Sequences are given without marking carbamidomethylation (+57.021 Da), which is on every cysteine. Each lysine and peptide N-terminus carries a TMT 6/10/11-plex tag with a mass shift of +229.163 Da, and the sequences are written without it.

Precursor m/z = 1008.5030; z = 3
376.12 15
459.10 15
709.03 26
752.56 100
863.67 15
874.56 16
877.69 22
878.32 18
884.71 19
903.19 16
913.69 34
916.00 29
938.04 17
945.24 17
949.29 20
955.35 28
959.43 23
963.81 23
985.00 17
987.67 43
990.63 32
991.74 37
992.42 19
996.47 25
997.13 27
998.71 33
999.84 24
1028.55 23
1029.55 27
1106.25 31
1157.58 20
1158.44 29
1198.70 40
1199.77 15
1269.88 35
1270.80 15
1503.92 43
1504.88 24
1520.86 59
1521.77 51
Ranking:
- TCGYGFIEFSEPHAAENAIQLLNGR: 90%
Elemental formula: C131[13C]4H204N35[15N]O41S | Error: +2.0 ppm | Bonds covered: 8 of 24 | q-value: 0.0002 | Protein match: Nuclear and cytoplasmic polyadenylated RNA-binding protein Pub1 (PAPYR_3358, A0ABQ8UME3) | Taxon: Paratrimastix pyriformis | Order not shown by the fragments: T1-I7, E8-E11, P12-H13, I19-R25
Peaks accounted for: 752.56 -> y14++, 878.32 -> b13++, 884.71 -> y8+, 913.69 -> b14++, 949.29 -> b15++, 998.71 -> y9+, 999.84 -> y9+ 13C, 1028.55 -> b7+, 1106.25 -> b18++, 1157.58 -> b8+ or y21++, 1198.70 -> y11+, 1199.77 -> y11+ 13C, 1269.88 -> y12+, 1270.80 -> y12+ 13C, 1503.92 -> y14+, 1504.88 -> y14+ 13C, 1520.86 -> b11+, 1521.77 -> b11+ 13C

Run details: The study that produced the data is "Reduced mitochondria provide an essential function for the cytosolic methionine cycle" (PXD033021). Sample from Paratrimastix pyriformis. The sample: material: cells; tmt channels: differential centrifugation subcellular fractions (LOPIT). Proteins were proteolysed with trypsin. Acquisition details: instrument Orbitrap Fusion, fragmentation CID. Fragment m/z values are accurate only to about 0.5.